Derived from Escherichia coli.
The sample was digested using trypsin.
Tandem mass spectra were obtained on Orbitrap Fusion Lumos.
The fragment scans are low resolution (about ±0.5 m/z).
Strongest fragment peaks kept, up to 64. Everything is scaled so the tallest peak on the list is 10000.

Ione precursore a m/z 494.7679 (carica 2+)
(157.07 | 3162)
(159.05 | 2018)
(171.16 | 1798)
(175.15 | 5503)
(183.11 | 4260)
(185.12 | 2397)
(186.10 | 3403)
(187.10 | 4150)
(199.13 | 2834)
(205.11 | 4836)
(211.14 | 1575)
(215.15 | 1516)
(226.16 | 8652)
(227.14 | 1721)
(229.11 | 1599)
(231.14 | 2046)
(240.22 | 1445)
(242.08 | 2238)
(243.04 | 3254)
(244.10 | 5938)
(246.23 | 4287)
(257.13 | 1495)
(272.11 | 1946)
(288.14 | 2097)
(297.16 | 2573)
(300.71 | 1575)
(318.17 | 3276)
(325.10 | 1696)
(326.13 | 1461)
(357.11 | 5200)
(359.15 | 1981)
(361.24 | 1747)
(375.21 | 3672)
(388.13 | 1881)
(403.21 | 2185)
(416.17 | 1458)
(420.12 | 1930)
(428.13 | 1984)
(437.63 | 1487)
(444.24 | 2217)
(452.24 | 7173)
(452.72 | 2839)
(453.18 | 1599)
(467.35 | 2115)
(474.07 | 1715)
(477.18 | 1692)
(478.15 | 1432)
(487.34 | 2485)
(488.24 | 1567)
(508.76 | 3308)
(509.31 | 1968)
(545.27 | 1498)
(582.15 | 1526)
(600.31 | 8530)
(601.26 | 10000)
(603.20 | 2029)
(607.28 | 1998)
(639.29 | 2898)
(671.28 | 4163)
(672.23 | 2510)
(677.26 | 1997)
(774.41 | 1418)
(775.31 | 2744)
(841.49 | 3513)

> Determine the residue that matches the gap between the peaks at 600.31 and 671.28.
The gap is 70.97, which matches alanine (A), residue mass 71.04.

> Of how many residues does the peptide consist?
Number of residues: 9.

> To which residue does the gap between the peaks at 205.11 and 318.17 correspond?
The gap equals 113.06 and corresponds to leucine or isoleucine (L/I), which has a residue mass of 113.08.

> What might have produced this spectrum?
* FGLAPQMPK | very high, 99%

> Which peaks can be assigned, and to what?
{"244.10": "y2+", "375.21": "y3+", "600.31": "y5+", "300.71": "y5++", "671.28": "y6+", "841.49": "y8+", "205.11": "b2+", "318.17": "b3+", "226.16": "y2-H2O+", "357.11": "y3-H2O+", "187.10": "b2-H2O+", "361.24": "a4+"}

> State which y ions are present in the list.
y2, y3, y5, y6 and y8.

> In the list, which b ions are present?
b2 and b3.